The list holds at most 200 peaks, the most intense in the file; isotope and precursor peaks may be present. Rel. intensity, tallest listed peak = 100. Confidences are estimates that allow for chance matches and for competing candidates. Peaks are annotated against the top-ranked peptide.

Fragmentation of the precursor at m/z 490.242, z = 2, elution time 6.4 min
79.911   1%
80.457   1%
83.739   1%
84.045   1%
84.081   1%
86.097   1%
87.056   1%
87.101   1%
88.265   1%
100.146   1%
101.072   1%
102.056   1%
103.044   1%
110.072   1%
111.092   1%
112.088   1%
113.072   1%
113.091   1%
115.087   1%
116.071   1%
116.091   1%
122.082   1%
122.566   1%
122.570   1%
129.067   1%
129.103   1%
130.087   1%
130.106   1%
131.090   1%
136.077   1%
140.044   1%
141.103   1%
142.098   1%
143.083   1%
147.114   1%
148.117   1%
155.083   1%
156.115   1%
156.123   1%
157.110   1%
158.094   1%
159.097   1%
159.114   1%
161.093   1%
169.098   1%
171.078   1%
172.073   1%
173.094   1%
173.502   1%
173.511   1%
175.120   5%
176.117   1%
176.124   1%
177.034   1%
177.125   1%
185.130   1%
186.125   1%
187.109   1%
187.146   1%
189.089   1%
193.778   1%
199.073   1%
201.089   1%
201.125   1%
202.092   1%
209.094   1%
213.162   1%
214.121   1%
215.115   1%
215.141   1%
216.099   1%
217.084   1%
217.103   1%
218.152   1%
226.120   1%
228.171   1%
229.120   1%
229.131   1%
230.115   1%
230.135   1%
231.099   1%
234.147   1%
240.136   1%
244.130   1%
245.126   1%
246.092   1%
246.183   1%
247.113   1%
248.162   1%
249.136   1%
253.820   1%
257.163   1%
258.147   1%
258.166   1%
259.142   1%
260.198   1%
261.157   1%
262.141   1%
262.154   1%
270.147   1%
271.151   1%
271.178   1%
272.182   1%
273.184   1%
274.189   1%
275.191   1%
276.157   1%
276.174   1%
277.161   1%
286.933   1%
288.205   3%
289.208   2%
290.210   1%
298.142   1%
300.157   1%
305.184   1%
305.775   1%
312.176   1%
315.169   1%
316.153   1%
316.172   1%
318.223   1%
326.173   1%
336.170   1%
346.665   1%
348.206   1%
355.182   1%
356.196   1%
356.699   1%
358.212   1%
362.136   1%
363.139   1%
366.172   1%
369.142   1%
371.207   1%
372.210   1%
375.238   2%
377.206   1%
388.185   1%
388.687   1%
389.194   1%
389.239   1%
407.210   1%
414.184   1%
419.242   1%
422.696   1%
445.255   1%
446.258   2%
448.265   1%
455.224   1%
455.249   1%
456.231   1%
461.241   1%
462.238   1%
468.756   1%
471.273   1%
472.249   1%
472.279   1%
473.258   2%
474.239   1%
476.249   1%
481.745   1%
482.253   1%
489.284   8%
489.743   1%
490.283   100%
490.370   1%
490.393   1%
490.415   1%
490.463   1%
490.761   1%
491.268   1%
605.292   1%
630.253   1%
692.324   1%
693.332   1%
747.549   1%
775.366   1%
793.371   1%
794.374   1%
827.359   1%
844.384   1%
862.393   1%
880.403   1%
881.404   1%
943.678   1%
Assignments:
147.114: y1
234.147: y2
476.249: y4
605.292: y5
692.324: y6
346.665: y6 2+
793.371: y7
880.403: y8
187.109: b2
129.103: y1-H2O
130.087: y1-NH3
230.115: y4-NH3 2+
775.366: y7-H2O
388.185: y7-H2O 2+
862.393: y8-H2O
169.098: b2-H2O
270.147: b3-H2O
159.114: a2
84.045: imm(E-H2O)
84.081: imm(K-NH3)
87.056: imm(N)
101.072: imm(Q)
102.056: imm(E)
130.106: y1-H2O 13C
131.090: y1-NH3 13C
148.117: y1 13C
271.151: b3-H2O 13C
388.687: y7-H2O 2+ 13C
693.332: y6 13C
794.374: y7 13C
881.404: y8 13C
Best match: VSTSENQSK
Estimated confidence: confident, 99%
Mods: none
Theoretical neutral mass: 978.4618 Da
Share of listed intensity explained: 7%
Cleavages seen: 7 of 8
Protein: Cytochrome b5 (CYB5, P40312)
Location: 89-97
Species: Saccharomyces cerevisiae
Observed mass: 978.469 Da

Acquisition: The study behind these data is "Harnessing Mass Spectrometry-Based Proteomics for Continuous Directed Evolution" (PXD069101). Sample species: Saccharomyces cerevisiae. Conditions of this sample: method: nano C18 LC, Orbitrap Fusion DDA, label-free. The proteins were cleaved with trypsin. Fragment ions were generated by HCD.